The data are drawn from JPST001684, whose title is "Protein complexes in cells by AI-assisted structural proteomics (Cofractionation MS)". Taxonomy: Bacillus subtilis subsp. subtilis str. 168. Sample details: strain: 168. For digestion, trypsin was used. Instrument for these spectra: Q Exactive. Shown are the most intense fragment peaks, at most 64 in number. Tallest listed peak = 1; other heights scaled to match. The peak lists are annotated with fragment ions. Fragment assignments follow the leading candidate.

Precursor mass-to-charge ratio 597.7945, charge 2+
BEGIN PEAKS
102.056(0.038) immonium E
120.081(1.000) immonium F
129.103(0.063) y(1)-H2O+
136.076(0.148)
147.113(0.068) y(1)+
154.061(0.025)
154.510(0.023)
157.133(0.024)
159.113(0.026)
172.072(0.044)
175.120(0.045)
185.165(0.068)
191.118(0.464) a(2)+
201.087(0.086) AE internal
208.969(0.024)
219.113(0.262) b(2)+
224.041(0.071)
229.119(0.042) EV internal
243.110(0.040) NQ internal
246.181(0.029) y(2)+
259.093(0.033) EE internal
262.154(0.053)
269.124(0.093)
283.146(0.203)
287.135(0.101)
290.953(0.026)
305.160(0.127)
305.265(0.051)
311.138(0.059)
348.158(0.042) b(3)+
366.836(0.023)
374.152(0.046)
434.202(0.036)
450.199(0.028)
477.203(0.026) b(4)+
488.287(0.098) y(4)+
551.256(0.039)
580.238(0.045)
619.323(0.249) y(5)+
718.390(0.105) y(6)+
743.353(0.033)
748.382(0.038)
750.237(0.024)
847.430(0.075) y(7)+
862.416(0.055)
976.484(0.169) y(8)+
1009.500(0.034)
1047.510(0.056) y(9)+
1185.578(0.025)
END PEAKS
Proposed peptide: FAEEVMNQVK - 0.99
Modifications: none
Error: -0.5 ppm
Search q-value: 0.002
Protein match: Elongation factor Ts (tsf, P80700)
Precursor neutral mass: 1193.574 Da